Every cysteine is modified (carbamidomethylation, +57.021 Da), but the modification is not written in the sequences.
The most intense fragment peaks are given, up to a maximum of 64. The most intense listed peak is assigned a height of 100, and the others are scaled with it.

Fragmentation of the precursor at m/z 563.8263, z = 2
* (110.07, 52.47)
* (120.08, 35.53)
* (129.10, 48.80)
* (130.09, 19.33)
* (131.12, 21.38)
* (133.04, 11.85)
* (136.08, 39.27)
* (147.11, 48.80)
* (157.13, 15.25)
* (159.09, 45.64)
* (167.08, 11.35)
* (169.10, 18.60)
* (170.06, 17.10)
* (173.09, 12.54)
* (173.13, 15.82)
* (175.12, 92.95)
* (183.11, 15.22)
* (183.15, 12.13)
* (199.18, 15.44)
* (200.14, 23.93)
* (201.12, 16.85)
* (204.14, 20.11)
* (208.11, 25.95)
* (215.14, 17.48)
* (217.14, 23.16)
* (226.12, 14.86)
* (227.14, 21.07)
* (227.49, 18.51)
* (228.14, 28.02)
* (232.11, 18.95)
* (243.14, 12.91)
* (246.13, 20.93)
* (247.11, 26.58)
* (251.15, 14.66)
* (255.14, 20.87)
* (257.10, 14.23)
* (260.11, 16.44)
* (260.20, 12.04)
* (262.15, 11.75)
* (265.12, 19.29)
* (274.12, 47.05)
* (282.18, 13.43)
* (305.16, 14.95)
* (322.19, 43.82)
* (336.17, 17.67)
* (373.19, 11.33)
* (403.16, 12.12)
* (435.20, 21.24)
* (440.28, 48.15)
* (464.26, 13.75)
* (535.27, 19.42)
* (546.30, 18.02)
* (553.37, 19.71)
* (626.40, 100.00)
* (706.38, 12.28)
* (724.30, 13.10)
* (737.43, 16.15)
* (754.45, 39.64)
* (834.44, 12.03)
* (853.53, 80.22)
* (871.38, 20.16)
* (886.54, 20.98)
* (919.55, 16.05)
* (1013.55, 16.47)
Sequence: LCVQPQLLR
ID confidence: firm, 99%
Also possible: none found
Intensity explained: 27%; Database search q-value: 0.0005; Protein match: Protein MON2 homolog (MON2, A0AAA9T6Y7); Position in protein: 362-370; Protein's organism: Bos taurus; Precursor neutral mass: 1125.638 Da; Order taken from the database: P5-L8
Peak labels:
C(cam) immonium: 133.04
y1: 175.12
a2: 246.13
b2: 274.12
b3: 373.19
y5: 626.40
y6-NH3: 737.43
y6: 754.45
y7: 853.53
y8: 1013.55

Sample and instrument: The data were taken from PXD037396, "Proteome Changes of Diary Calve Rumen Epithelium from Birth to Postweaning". This one is from Bos taurus. Sample details: strain: Holstein; material: rumen epithelium. Proteins were cut into peptides with trypsin. Data were collected with HCD fragmentation on Q Exactive HF.